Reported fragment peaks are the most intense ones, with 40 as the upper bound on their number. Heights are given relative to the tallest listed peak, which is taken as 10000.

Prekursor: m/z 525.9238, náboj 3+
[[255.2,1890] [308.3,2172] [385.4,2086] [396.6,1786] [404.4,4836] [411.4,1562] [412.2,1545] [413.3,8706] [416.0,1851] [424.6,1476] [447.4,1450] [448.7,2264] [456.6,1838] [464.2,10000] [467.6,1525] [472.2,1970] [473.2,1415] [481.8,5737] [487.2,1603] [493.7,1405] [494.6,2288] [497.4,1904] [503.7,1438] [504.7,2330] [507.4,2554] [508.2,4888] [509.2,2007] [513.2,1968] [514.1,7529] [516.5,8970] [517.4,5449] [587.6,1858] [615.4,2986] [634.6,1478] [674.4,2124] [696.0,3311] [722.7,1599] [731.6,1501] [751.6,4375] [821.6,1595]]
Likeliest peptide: APHWTSAPLTEASAH
How sure: moderate
Also possible: n/a
Precursor neutral mass: 1574.750 Da
Interpreted peaks: 308.3 (y_6++); 385.4 (y_4); 413.3 (y_8++); 416.0 (b_8-H2O++); 448.7 (y_9++); 514.1 (y_5); 587.6 (b_11-H2O++); 615.4 (y_6); 751.6 (b_7)

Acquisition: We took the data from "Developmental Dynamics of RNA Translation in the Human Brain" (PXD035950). The material is from Homo sapiens. Experimental condition: material: neurons. The protease here was trypsin. Fragmentation: CID; instrument: LTQ Orbitrap Velos. Fragment m/z values are accurate only to about 0.5.